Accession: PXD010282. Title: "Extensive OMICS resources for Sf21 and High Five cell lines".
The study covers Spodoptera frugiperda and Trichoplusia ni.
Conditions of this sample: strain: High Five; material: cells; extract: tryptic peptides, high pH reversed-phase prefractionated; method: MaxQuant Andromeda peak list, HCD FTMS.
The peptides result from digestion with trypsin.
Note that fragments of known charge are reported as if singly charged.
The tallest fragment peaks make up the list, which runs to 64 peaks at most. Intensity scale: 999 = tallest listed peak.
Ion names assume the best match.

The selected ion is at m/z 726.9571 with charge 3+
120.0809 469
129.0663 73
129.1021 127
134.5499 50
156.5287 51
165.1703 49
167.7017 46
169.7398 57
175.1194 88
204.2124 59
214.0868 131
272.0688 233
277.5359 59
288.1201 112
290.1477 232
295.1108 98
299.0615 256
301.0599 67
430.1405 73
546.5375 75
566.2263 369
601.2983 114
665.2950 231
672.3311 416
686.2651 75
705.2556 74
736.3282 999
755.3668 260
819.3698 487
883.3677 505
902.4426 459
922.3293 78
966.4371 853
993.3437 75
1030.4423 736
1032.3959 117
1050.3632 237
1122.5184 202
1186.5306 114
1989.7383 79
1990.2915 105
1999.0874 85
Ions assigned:
y1: 175.1194
y2: 290.1477
y4: 566.2263
y5: 665.2950
y6: 736.3282
y7: 883.3677
y8: 1030.4423
y10: 1186.5306
b6: 705.2556
b9: 993.3437
b10: 1050.3632
y5-CH4SO: 601.2983
y6-CH4SO: 672.3311
y7-CH4SO: 819.3698
y8-CH4SO: 966.4371
b2-H2O: 272.0688
b4-H2O: 430.1405
internal GA: 129.0663
internal TGE: 288.1201
internal FM[Oxidation]: 295.1108
imm(F): 120.0809
Proposed peptide: EC[Carbamidomethyl]TGEQC[Carbamidomethyl]GAGVFM[Oxidation]AVM[Oxidation]EDR (confidence 99%)
Modified residues: carbamidomethylation on C2, carbamidomethylation on C7, oxidation on M13 and oxidation on M16
Chemical formula: C85H135N25O34S4
Monoisotopic mass: 2177.8486 Da
Precursor mass error: +0.4 ppm
Intensity explained: 73%
Bonds covered: 10 of 18
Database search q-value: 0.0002
Measured neutral mass: 2177.849 Da
Order not fixed by the main ion series: E1-Q6, C7-A9, M16-E17